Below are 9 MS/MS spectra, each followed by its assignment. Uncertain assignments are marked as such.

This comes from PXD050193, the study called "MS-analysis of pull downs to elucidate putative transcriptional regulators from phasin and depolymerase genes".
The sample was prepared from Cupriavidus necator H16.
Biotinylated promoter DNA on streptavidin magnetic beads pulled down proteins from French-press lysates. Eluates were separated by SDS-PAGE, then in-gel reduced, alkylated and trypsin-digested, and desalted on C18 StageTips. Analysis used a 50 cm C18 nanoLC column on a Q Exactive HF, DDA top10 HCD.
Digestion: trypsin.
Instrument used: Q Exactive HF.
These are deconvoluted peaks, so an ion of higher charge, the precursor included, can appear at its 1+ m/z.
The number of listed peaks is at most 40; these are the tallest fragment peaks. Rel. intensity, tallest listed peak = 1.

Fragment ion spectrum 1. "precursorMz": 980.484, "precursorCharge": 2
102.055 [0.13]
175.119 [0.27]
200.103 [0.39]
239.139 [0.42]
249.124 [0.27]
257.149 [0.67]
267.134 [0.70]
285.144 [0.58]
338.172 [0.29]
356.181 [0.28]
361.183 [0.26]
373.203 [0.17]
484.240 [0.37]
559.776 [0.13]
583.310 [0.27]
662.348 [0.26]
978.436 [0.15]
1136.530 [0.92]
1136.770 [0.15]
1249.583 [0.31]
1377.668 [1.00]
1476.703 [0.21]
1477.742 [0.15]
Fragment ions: E immonium = 102.055, y1 = 175.119, AQ internal = 200.103, a2 = 257.149, b2-H2O = 267.134, b2 = 285.144, b3-H2O = 338.172, b3 = 356.181, y3 = 361.183, b4 = 484.240, b5 = 583.310, y6 = 662.348, y9 = 978.436, y11 = 1136.530, y12 = 1249.583, y14 = 1377.668, y15 = 1476.703
Call: [+42.0106]-EIAQVGAISANSDTSIGER, 0.85; or something else, 0.15
Mods: acetylation on the N-terminus | Backbone bonds with an ion: 10 of 18 | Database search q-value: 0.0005 | Source protein: Chaperonin GroEL (groEL, Q0KDR7) | Stretches of unproven order: E1-I2, G6-A7, S9-A10, N11-D13, T14-I16, G17-E18

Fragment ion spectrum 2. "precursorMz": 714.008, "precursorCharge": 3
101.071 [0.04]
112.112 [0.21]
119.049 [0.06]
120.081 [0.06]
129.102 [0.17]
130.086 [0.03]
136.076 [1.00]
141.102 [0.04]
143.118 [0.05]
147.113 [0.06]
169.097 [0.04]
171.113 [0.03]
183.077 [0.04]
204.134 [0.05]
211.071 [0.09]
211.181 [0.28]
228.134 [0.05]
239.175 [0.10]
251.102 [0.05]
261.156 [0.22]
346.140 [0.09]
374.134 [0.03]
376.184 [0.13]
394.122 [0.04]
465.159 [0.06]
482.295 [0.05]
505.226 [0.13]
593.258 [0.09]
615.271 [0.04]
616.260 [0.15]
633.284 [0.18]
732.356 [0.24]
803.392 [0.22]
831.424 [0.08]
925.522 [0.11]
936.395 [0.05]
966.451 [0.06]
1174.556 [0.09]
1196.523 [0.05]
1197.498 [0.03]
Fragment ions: Q immonium = 101.071, y1-H2O = 129.102, y1-NH3 = 130.086, Y immonium = 136.076, AV-CO internal = 143.118, y1 = 147.113, AV internal = 171.113, y2 = 204.134, a2 = 211.181, VQ internal = 228.134, b2 = 239.175, y3 = 261.156, y4 = 376.184, DDY internal = 394.122, DEGY internal = 465.159, b4 = 482.295, y5 = 505.226, y6-H2O = 615.271, y6-NH3 = 616.260, y6 = 633.284, y7 = 732.356, y8 = 803.392, b7 = 831.424, y9 = 966.451, b10 = 1174.556, y11 = 1196.523
Call: [+26.0157]-VLKDEGYIDDYAVQEDGGK, 0.85; or something else, 0.15
Mods: an acetaldehyde adduct on the N-terminus | Backbone bonds with an ion: 13 of 18 | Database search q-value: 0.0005 | Source protein: Small ribosomal subunit protein uS8 (rpsH, Q0K633) | Stretches of unproven order: V1-L2, K3-D4, E5-Y7

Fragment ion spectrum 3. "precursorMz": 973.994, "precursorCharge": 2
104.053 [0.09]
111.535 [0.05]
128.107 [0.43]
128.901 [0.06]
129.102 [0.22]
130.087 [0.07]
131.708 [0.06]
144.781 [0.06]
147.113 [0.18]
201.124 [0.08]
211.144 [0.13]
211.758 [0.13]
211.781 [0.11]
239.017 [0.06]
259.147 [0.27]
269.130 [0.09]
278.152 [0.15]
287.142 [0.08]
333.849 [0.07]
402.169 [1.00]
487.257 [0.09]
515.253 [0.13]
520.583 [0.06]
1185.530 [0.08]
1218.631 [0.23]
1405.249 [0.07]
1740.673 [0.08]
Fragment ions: M immonium = 104.053, a1 = 128.107, y1-H2O = 129.102, y1-NH3 = 130.087, y1 = 147.113, TV internal = 201.124, a2 = 259.147, b2-H2O = 269.130, y2 = 278.152, b2 = 287.142, b3 = 402.169, a4 = 487.257, b4 = 515.253, y11 = 1218.631
Call: [+42.0106]-LMDIVDPTDKTVDALMK, 0.40; or something else, 0.60

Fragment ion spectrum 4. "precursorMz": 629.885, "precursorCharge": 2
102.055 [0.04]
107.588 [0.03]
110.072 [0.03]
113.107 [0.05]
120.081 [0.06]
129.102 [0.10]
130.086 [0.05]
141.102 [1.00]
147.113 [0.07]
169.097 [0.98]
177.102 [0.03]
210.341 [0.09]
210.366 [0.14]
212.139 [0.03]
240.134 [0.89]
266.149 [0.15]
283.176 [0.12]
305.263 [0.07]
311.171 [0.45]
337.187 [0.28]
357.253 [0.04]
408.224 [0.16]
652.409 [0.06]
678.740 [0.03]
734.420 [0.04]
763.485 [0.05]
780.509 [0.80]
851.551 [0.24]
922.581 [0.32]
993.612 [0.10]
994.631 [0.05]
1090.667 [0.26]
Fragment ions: y1-H2O = 129.102, y1-NH3 = 130.086, a2 = 141.102, y1 = 147.113, b2 = 169.097, APA internal = 240.134, b3 = 266.149, APAA internal = 311.171, b4 = 337.187, y3 = 357.253, b5 = 408.224, y7-NH3 = 763.485, y7 = 780.509, y8 = 851.551, y9 = 922.581, y10 = 993.612, y11 = 1090.667
Call: [+26.0157]-AAPAAAPVARPLK, 0.85; or something else, 0.15
Mods: an acetaldehyde adduct on the N-terminus | Backbone bonds with an ion: 7 of 12 | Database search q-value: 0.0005 | Source protein: DNA-binding protein (H16_B1248, Q0K1T6) | Stretches of unproven order: A1-A2, P7-R10, P11-L12

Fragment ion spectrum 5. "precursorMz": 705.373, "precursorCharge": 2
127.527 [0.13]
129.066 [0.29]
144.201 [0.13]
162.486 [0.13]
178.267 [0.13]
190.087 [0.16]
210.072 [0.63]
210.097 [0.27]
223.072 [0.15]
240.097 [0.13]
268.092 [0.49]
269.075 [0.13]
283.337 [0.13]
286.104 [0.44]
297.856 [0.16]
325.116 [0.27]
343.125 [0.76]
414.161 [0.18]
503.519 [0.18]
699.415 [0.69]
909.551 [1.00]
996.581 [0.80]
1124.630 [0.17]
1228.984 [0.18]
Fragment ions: a1 = 129.066, b2-H2O = 268.092, b2-NH3 = 269.075, b2 = 286.104, b3-H2O = 325.116, b3 = 343.125, b4 = 414.161, y7 = 699.415, y9 = 909.551, y10 = 996.581
Call: [+42.0106]-NEGASPIPVTGLGR, 0.30; or something else, 0.70

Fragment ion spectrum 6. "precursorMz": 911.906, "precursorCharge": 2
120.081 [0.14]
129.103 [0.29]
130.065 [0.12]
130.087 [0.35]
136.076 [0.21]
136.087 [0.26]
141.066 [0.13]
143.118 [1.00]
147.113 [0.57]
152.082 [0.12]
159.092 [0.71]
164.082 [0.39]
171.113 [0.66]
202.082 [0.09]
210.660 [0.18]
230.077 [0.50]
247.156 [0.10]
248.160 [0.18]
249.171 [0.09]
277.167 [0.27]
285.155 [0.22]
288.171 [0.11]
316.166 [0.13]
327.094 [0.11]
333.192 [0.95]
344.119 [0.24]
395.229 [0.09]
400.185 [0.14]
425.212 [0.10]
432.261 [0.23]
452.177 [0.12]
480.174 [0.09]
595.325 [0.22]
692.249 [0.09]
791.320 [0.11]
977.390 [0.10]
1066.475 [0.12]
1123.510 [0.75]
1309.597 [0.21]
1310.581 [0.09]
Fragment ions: y1-H2O = 129.103, y1-NH3 = 130.087, Y immonium = 136.076, a2 = 143.118, y1 = 147.113, W immonium = 159.092, b2 = 171.113, ND-CO internal = 202.082, ND internal = 230.077, b3 = 285.155, y2-NH3 = 316.166, y2 = 333.192, NDN internal = 344.119, b4 = 400.185, y3 = 432.261, y4 = 595.325, y9 = 1066.475, y10 = 1123.510, y11 = 1309.597
Call: AVNDNWGN[-17.0265]GTSEYVWK, 0.70; or something else, 0.30

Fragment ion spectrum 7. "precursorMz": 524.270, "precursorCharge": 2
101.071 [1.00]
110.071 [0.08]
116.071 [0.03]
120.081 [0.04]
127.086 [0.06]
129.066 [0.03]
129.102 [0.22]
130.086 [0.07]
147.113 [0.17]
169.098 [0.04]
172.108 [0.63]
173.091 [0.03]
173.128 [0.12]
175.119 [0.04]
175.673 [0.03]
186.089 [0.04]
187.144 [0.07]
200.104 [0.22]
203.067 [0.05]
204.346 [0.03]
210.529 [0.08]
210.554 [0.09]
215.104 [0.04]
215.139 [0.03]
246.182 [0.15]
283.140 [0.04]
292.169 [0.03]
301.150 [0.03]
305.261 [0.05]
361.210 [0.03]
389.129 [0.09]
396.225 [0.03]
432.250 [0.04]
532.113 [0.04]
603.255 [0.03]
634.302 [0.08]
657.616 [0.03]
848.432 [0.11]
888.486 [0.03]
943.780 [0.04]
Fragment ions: a1 = 101.071, b1 = 129.066, y1-H2O = 129.102, y1-NH3 = 130.086, y1 = 147.113, a2 = 172.108, AT internal = 173.091, TL-CO internal = 187.144, b2 = 200.104, SD internal = 203.067, DV internal = 215.104, TL internal = 215.139, y2 = 246.182, b3-H2O = 283.140, b3 = 301.150, y3 = 361.210, SDAD internal = 389.129, b4-H2O = 396.225, y4 = 432.250, y6 = 634.302, y8 = 848.432
Call: [+57.0215]-AATLSDADVK, 0.85; or something else, 0.15
Mods: carbamidomethylation on the N-terminus | Backbone bonds with an ion: 8 of 9 | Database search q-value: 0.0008 | Stretches of unproven order: S5-D6

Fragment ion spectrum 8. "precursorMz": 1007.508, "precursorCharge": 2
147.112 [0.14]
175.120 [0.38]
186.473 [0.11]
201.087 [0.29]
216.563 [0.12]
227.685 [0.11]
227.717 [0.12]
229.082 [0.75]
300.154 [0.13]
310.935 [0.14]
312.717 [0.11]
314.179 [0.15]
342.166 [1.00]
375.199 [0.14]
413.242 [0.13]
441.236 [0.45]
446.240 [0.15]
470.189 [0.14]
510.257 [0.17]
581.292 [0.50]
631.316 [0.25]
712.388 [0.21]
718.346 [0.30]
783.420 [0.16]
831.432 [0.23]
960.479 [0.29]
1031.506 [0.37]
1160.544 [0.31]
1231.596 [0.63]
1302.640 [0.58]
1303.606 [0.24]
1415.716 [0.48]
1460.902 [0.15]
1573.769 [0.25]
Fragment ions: y1 = 175.120, a2 = 201.087, b2 = 229.082, b3 = 342.166, y3 = 375.199, a4 = 413.242, b4 = 441.236, y4 = 446.240, b5-H2O = 510.257, b6-H2O = 581.292, y6 = 631.316, b7 = 712.388, y7 = 718.346, b8 = 783.420, y8 = 831.432, y9 = 960.479, y10 = 1031.506, y11 = 1160.544, y12 = 1231.596, y13 = 1302.640, y14 = 1415.716, y16 = 1573.769
Call: [+42.0106]-GELVSAIAAEAELSNAAAER, 0.85; or something else, 0.15
Mods: acetylation on the N-terminus | Backbone bonds with an ion: 15 of 19 | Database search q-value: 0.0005 | Source protein: DNA-binding protein HU family (hupB3, Q0K1U9) | Stretches of unproven order: G1-E2, S5-A6, N15-A16, A18-E19

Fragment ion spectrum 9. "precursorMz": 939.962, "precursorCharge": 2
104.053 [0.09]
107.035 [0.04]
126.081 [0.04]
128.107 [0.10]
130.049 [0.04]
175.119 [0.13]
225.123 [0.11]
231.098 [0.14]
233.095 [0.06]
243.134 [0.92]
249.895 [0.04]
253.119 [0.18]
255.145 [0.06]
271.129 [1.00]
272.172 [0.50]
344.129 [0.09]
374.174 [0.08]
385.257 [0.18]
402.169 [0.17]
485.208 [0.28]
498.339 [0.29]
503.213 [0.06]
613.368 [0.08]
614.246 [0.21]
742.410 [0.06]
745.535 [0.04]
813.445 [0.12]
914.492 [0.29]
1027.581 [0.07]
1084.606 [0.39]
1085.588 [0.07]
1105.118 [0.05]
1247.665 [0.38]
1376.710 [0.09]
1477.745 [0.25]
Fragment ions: M immonium = 104.053, a1 = 130.049, y1 = 175.119, TE internal = 231.098, MT internal = 233.095, a2 = 243.134, b2-H2O = 253.119, y2-NH3 = 255.145, b2 = 271.129, y2 = 272.172, a3 = 374.174, y3 = 385.257, b3 = 402.169, b4-H2O = 485.208, y4 = 498.339, b4 = 503.213, y5 = 613.368, b5-H2O = 614.246, y6 = 742.410, y7 = 813.445, y8 = 914.492, y9 = 1027.581, y10 = 1084.606, y11 = 1247.665, y12 = 1376.710, y13 = 1477.745
Call: [+42.0106]-DLMTEYGLTAEDILPR, 0.85; or something else, 0.15
Mods: acetylation on the N-terminus | Backbone bonds with an ion: 14 of 15 | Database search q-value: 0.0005 | Source protein: H-NS histone family protein (H16_B2256, Q0JYY6) | Stretches of unproven order: D1-L2